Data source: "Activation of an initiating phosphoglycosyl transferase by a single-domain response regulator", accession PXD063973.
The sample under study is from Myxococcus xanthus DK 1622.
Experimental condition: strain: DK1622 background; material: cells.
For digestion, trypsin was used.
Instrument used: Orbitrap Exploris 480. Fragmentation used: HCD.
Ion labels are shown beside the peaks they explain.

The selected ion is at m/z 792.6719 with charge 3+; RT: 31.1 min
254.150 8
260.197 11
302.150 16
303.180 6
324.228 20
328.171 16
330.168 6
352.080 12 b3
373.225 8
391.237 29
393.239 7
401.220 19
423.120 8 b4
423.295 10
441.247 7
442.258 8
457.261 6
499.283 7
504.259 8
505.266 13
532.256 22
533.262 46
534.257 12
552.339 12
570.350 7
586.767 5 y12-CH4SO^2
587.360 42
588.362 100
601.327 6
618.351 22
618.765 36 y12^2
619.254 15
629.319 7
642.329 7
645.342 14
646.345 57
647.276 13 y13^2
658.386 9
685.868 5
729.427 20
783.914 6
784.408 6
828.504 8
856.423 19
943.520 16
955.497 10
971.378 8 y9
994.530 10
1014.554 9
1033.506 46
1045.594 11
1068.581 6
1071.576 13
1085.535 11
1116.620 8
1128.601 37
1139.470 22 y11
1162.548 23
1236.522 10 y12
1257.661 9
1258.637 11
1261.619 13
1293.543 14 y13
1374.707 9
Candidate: AC[Trioxidation]EAEGLTFIGPPASAM[Oxidation]DSMGEK
Certainty: long shot
Also possible: AC[Trioxidation]EAEGLTFIGPPASAMDSM[Oxidation]GEK [long shot]